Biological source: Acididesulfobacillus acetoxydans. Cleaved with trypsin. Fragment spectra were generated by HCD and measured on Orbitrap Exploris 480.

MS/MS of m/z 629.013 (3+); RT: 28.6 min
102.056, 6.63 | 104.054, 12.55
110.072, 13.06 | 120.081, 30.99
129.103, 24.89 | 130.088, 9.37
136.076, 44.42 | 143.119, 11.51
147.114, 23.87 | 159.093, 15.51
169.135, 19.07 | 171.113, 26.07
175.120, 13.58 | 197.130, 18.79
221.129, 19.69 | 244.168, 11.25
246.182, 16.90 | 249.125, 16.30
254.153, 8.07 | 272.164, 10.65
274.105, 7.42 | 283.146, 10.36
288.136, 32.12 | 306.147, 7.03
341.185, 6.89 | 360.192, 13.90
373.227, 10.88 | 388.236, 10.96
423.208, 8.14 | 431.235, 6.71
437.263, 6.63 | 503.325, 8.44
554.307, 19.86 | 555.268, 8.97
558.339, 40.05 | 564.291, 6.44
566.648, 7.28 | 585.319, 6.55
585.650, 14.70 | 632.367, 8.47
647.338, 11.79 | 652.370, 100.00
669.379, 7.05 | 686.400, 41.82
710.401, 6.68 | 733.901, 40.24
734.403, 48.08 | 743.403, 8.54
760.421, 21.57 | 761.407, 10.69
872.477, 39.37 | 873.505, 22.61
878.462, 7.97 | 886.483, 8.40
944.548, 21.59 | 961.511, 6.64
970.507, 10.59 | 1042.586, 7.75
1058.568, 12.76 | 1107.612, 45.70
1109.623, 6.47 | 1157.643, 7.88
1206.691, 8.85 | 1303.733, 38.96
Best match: LGTFYPVYALQEKEVK
Probability: 0.99
Explained intensity: 68%
Bond coverage: 14 of 15
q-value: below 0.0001
Protein match: 4Fe4S-binding SPASM domain protein (DEACI_2036, A0A8S0WGU8)
Order not fixed by the main ion series: K13-E14
Marked peaks:
  102.056 immonium E
  120.081 immonium F
  129.103 y1-H2O
  130.088 y1-NH3
  136.076 immonium Y
  143.119 a2
  147.114 y1
  169.135 PV-CO internal
  171.113 b2
  197.130 PV internal
  221.129 TF-CO internal
  244.168 a3
  246.182 y2
  249.125 TF internal
  254.153 b3-H2O
  272.164 b3
  288.136 GTF-H2O internal
  306.147 GTF internal
  360.192 YPV internal
  431.235 PVYA internal
  437.263 y7++
  503.325 y4
  554.307 y9++
  564.291 b5-H2O
  632.367 y5
  652.370 y11++
  733.901 y12++
  734.403 y12++ 13C
  743.403 y6-NH3
  760.421 y6
  873.505 y7
  886.483 y15++
  944.548 y8
  1107.612 y9
  1206.691 y10
  1303.733 y11
Probable co-eluting peptide: ESGLWQGLGGVR (2+), giving y1 175.120, b3 274.105, y4 388.236, y6 558.339, y7 686.400, y8 872.477, y10 1042.586